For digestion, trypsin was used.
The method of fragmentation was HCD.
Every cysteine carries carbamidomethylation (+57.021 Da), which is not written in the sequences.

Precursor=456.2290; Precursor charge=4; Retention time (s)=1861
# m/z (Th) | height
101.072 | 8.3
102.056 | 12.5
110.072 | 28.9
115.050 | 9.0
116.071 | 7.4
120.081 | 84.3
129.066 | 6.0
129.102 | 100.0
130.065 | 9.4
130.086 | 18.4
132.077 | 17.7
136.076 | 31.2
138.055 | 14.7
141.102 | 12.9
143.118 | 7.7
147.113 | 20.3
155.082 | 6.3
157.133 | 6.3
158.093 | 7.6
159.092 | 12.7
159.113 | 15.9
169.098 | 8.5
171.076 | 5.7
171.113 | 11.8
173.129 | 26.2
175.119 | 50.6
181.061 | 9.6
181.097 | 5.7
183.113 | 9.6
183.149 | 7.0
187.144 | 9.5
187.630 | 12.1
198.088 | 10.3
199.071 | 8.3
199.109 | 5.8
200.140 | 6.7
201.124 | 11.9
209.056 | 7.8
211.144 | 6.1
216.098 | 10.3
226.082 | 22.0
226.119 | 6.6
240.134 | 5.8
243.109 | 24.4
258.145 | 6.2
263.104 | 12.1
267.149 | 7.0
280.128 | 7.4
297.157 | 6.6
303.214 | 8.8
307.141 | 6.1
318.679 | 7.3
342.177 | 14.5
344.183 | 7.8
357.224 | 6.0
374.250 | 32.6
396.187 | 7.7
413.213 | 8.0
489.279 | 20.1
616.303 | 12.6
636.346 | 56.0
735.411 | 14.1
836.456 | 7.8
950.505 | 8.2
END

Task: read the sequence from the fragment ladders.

Precursor at m/z 456.2290 and 4+, hence neutral mass 1820.887 Da.

The y series goes from the C-terminus, and its starting value is water plus a proton (19.018):
y1 175.119: +156.101 = R
y2 303.214: +128.095 = K
y3 374.250: +71.036 = A
y4 489.279: +115.029 = D
y5 636.346: +147.067 = F
y6 735.411: +99.065 = V
y7 836.456: +101.045 = T
y8 950.505: +114.049 = N
From the last y ion to the intact peptide (MH+): 871.39 = residues not identified by this step

b ladder as read from the N-terminus, with a proton (1.007) as the base:
b2 243.109: +242.102 = possibly N + Q
b3 342.177: +99.068 = V
b4 413.213: +71.036 = A

Across the two ladders, b 413.213 to the complement of y 950.505: 459.18 = residues not identified by this step

These singly charged ions give only part of the sequence: (242.102 Da)VA(459.18 Da)NTVFDAKR.

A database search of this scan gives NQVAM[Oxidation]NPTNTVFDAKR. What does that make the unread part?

- NQ: calculated 242.102, observed 242.102
- M[Oxidation]NPT: calculated 459.179, observed 459.18
Whole peptide: calculated 1820.884 Da, measured 1820.887.

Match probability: 99%
Labelled peaks: immonium Q 101.072, immonium F 120.081, int(VA-CO) 143.118, y1-NH3+ 158.093, int(VA) 171.113, int(TV-CO) 173.129, y1+ 175.119, int(PT-H2O) 181.097, int(TV-H2O) 183.113, y3++ 187.630, int(TN-H2O) 198.088, int(PT) 199.109, int(AK) 200.140, int(TV) 201.124, int(TN) 216.098, b2-NH3+ 226.082, b2+ 243.109, int(FD) 263.104, y2+ 303.214, y5++ 318.679, b3+ 342.177, y3-NH3+ 357.224, y3+ 374.250, b4-NH3+ 396.187, b4+ 413.213, y4+ 489.279, y5+ 636.346, y6+ 735.411, y7+ 836.456, y8+ 950.505